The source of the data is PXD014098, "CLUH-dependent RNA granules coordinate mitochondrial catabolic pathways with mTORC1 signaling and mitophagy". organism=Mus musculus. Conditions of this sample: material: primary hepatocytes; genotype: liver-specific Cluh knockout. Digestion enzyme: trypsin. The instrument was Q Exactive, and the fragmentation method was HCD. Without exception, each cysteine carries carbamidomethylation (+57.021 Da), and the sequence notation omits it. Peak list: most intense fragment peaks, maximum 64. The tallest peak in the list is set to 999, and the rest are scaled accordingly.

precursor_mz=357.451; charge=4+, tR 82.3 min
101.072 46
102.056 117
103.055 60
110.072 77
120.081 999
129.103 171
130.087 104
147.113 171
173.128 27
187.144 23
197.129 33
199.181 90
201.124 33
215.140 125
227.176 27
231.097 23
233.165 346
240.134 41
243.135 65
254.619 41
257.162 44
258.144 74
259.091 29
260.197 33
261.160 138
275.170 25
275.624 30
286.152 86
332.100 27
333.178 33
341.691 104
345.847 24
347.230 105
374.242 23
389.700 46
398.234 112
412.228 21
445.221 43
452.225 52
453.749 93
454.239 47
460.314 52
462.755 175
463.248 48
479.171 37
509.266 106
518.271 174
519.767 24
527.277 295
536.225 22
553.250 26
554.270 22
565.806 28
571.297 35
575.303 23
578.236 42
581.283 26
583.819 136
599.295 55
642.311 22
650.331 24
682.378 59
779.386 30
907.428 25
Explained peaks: {"147.113": "y1+ +K", "275.170": "y2+ +Q", "412.228": "y3+ +H", "682.378": "y5+ +NR", "341.691": "y5++", "398.234": "y6++ +I", "462.755": "y7++ +E", "527.277": "y8++ +E", "583.819": "y9++ +L", "261.160": "b2+ +FI", "374.242": "b3+ +L", "129.103": "y1-H2O+", "130.087": "y1-NH3+", "257.162": "y2-H2O+", "258.144": "y2-NH3+", "333.178": "y5-NH3++", "453.749": "y7-H2O++", "454.239": "y7-NH3++", "518.271": "y8-H2O++", "575.303": "y9-NH3++", "233.165": "a2+", "199.181": "int. IL-CO", "215.140": "int. LE-CO", "227.176": "int. IL", "231.097": "int. EE-CO", "243.135": "int. LE", "259.091": "int. EE", "101.072": "Q immonium", "102.056": "E immonium", "110.072": "H immonium", "120.081": "F immonium"}
Candidate: FILEEINRHQK
Est. probability: 99%
Cleavages seen: 8 of 10 | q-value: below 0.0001 | Taxon: Mus musculus | Precursor neutral mass: 1425.775 Da | Order taken from the database: F1-I2, N7-R8